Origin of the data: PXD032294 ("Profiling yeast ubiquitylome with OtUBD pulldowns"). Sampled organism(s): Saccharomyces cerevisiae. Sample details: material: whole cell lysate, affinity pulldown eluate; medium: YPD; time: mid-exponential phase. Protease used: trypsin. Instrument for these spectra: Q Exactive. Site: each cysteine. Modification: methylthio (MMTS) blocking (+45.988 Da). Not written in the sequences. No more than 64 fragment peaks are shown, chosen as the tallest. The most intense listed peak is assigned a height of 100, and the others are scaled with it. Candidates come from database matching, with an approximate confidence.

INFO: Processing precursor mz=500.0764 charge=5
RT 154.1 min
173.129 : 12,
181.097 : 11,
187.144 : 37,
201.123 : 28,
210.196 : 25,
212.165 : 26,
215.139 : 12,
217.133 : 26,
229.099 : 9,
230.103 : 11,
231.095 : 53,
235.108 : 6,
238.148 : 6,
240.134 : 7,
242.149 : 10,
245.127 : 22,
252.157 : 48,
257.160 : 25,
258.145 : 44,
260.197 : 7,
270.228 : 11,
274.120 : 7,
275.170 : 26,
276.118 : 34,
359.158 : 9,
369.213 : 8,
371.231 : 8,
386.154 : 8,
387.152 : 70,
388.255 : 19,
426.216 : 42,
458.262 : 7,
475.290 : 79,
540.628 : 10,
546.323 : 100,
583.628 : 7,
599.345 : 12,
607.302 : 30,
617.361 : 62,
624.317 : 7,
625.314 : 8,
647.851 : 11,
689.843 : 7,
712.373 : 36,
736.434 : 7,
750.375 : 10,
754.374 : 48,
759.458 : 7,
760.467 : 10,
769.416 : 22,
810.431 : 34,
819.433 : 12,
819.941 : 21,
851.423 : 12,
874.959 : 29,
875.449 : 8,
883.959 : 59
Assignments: 275.170 (y2 +QK), 388.255 (y3 +L), 475.290 (y4 +S), 238.148 (y4(2+)), 546.323 (y5 +A), 617.361 (y6 +A), 371.231 (b3 +LKE), 647.851 (b11(2+)), 712.373 (b12(2+) +E), 819.433 (b14(2+) +LT), 883.959 (b15(2+) +E), 257.160 (y2-H2O), 258.145 (y2-NH3), 458.262 (y4-NH3), 599.345 (y6-H2O), 810.431 (b14-H2O(2+)), 874.959 (b15-H2O(2+)), 875.449 (b15-NH3(2+)), 173.129 (internal SI-CO), 187.144 (internal LT-CO), 201.123 (internal SI), 215.139 (internal LT), 231.095 (internal TE), 242.149 (internal LQ), 819.941 (b14(2+) M+1)
Peptide: LKEKELESSIHELTEIAASLQK
Reliability: 90%
Other possibilities: nothing close
Modifications: none; Molecular formula: C109H186N28O38; Monoisotopic mass: 2495.3483 Da; Precursor mass error: -1.1 ppm; Taxon: Saccharomyces cerevisiae; Measured neutral mass: 2495.346 Da; Stretches of unproven order: L1-E3, K4-H11, L13-T14, Q21-K22